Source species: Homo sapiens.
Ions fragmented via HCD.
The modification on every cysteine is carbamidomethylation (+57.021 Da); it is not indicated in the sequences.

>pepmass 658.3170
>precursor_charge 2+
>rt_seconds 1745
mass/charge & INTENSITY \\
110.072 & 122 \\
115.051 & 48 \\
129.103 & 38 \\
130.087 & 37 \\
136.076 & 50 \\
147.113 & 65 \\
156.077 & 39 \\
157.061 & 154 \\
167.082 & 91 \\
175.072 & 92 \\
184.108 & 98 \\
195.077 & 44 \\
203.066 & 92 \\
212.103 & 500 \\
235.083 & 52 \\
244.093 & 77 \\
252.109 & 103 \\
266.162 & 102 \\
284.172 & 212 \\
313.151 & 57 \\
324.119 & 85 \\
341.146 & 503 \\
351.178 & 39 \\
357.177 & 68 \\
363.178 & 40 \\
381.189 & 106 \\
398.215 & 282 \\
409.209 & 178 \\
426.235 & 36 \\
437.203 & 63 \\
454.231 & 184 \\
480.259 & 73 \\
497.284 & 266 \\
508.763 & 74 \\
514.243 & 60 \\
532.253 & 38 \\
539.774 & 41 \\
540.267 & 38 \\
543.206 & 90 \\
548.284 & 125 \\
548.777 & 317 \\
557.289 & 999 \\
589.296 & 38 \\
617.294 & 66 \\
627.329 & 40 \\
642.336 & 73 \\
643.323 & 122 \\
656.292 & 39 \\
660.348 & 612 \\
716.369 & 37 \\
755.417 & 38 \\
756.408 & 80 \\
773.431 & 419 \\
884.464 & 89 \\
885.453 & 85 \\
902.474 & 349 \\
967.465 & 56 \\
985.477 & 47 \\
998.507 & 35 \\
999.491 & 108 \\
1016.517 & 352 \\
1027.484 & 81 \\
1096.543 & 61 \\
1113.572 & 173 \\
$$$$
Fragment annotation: 110.07 = imm. H, 129.10 = y1-18, 130.09 = y1-17, 136.08 = imm. Y, 147.11 = y1, 175.07 = a2, 184.11 = int PN-28, 203.07 = b2, 212.10 = int PN, 244.09 = int NE, 252.11 = int NH, 266.16 = y2-18, 284.17 = y2, 341.15 = int PNE, 351.18 = int VNH, 357.18 = int NEL, 381.19 = y3-17, 398.22 = y3, 454.23 = int PNEL, 480.26 = y4-17, 497.28 = y4, 508.76 = y8^2, 514.24 = int YVNH, 543.21 = b5, 548.28 = y9-18^2, 548.78 = y9-17^2, 557.29 = y9^2, 617.29 = int PNELY, 643.32 = y5-17, 656.29 = b6, 660.35 = y5, 756.41 = y6-17, 773.43 = y6, 884.46 = y7-18, 885.45 = y7-17, 902.47 = y7, 998.51 = y8-18, 999.49 = y8-17, 1016.52 = y8, 1096.54 = y9-17, 1113.57 = y9
Best match: SDPNELYVNHK
Conf.: confident, 99%
Other contenders: none in contention
Theoretical neutral mass: 1314.6204 Da
Error: -0.7 ppm
Bond coverage: 9 of 10
Neutral mass: 1314.619 Da
Order taken from the database: S1-D2